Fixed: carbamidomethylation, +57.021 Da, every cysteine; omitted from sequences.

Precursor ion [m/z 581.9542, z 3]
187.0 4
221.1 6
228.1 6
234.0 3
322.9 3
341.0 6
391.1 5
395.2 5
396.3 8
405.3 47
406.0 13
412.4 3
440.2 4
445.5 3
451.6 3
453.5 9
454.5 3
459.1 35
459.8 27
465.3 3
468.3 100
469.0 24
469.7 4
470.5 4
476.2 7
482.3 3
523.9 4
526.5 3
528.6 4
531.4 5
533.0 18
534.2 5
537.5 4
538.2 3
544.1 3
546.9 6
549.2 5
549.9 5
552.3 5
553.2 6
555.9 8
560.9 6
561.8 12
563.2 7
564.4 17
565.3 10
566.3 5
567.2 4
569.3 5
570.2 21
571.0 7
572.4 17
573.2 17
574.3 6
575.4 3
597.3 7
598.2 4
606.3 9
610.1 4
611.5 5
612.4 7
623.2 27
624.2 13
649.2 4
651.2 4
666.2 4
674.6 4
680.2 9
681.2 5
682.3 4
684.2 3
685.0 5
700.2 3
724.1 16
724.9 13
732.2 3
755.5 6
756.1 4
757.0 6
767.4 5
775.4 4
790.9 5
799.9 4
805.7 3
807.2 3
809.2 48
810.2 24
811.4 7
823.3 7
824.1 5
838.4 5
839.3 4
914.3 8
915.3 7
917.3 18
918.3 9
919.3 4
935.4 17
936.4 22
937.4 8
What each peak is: 234.0 y2; 680.2 y6; 391.1 y7²⁺; 838.4 y8; 935.4 y9; 468.3 y9²⁺; 623.2 b5; 809.2 b6; 405.3 b6²⁺; 453.5 b7²⁺; 606.3 b10²⁺; 917.3 y9-H2O; 533.0 y5 or b9²⁺; 624.2 b5 isotope; 681.2 y6 isotope; 810.2 b6 isotope; 918.3 y9-H2O isotope
Possible sequences:
- RGFDFWPGTFGELSK (prob. 0.99)
Modifications: none
Formula: C83H114N20O22
Calculated mass: 1742.8417 Da
Mass error: -0.5 ppm
Share of listed intensity explained: 39%
Backbone bonds with an ion: 7 of 14
Stretches of unproven order: R1-F5, G11-L13, S14-K15

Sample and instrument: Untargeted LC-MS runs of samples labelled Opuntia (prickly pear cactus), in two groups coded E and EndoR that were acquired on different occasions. For digestion, trypsin was used. Peptide fragmentation: CID. Fragments were measured at unit resolution, so match them within 0.5 m/z.